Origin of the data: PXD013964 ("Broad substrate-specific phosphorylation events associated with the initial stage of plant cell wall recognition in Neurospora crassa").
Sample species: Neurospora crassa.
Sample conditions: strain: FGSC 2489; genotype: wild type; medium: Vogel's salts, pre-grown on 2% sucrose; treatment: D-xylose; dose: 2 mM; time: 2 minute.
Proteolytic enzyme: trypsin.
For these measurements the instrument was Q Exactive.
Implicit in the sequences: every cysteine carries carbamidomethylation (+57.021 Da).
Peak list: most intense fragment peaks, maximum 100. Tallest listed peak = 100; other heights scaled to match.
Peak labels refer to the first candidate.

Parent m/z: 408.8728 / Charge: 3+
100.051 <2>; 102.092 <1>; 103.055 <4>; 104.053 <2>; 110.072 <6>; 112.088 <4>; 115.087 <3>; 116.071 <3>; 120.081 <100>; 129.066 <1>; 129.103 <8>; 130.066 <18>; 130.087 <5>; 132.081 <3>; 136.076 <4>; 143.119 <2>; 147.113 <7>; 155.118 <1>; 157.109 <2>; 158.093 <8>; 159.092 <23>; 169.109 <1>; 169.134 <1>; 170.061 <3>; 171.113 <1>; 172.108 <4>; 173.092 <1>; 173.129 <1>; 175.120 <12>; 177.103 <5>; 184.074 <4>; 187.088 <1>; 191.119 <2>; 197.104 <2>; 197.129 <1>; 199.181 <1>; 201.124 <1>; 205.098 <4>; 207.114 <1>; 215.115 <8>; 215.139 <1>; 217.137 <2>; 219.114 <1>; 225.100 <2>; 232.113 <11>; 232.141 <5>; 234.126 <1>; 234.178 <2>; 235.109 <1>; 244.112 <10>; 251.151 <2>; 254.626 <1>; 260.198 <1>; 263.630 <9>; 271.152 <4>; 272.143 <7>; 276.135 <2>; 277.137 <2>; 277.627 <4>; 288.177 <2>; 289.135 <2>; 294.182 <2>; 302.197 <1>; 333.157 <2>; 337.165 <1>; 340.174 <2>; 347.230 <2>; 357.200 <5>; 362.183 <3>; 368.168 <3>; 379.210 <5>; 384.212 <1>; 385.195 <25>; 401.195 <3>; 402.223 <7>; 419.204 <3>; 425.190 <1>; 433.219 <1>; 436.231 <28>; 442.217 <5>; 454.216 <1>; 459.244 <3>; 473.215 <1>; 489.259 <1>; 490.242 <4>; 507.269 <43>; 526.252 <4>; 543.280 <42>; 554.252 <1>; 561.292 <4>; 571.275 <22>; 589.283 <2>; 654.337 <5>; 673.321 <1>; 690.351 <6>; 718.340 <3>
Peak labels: 175.120 = y1; 232.141 = y2; 379.210 = y3; 436.231 = y4; 507.269 = y5; 654.337 = y6; 271.152 = b3; 385.195 = b4; 571.275 = b5; 718.340 = b6; 157.109 = y1-18; 158.093 = y1-17; 215.115 = y2-17; 362.183 = y3-17; 419.204 = y4-17; 490.242 = y5-17; 197.104 = b2-17; 368.168 = b4-17; 554.252 = b5-17; 277.137 = b5-18(2+); 277.627 = b5-17(2+); 357.200 = a4; 543.280 = a5; 690.351 = a6; 129.066 = AG internal; 177.103 = GF-28 internal; 191.119 = FA-28 internal; 205.098 = GF internal; 219.114 = FA internal; 276.135 = FAG internal; 333.157 = AGFG internal; 112.088 = imm(R-17); 120.081 = imm(F); 159.092 = imm(W)
Best match: RGGNWFAGFGR
Match confidence: 99%
Also possible: n/a
Elemental formula: C56H77N19O13
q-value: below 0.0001
Protein: NADH-ubiquinone oxidoreductase 51 kDa subunit, mitochondrial (nuo-51, P24917)
Residues: 269-279
Protein's organism: Neurospora crassa
Neutral mass: 1223.597 Da
Residues the ladder does not order: R1-G3